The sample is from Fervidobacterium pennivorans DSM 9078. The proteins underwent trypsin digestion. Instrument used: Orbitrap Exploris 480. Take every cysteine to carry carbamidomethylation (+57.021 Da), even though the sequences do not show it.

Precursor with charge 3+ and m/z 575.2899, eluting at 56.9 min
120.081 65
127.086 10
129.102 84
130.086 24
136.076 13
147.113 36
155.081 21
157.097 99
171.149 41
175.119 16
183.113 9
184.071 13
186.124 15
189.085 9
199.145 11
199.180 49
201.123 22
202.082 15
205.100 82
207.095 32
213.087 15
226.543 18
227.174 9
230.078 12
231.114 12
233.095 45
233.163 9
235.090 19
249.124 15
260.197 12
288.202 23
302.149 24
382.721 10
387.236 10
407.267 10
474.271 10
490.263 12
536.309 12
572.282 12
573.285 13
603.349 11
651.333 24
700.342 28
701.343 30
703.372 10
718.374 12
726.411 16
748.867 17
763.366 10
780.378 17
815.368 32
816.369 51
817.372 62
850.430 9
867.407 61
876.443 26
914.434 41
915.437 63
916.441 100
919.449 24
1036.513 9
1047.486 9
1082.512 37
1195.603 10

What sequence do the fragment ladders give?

The uncharged mass of the precursor at m/z 575.2899 (3+) is 1722.848 Da.

Series: y; read from: C-terminus; start: water plus a proton (19.018):
y1 147.113: +128.095 = K
y2 260.197: +113.084 = L/I
y3 407.267: +147.070 = F
y4 536.309: +129.042 = E
y5 651.333: +115.024 = D
y6 780.378: +129.045 = E
y7 867.407: +87.029 = S
MH+ - last y ion: 856.45 = a gap, left open

b ladder (N-terminus first), start = proton (1.007):
b2 199.145: +198.138 = tentatively V + V
b? 726.411: +527.266 = a gap, left open

Between the cleavages of b 726.411 and y 867.407, by the precursor mass: 131.04 = M

Together the steps give {198.138}{527.266}MSEDEFLK, with each open stretch written as its mass. Read L as L or I.

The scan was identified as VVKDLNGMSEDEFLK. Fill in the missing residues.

VV accounts for the 198.138 gap (calc. 198.137).
KDLNG accounts for the 527.266 gap (calc. 527.270).
The whole peptide comes to 1722.850 Da, against 1722.848 measured.

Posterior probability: 0.99
Ions assigned: imm F 120.081, y1-H2O 129.102, y1-NH3 130.086, y1 147.113, a2 171.149, b2 199.145, y2 260.197, y3 407.267, y4 536.309, y5 651.333, b7 726.411, y13^2 763.366, y6 780.378, y7 867.407
Probably co-isolated: TMVDQYFSR [z=2] - y1 175.119, b2 233.095, y4 572.282, y5 700.342, y6 815.368, y7 914.434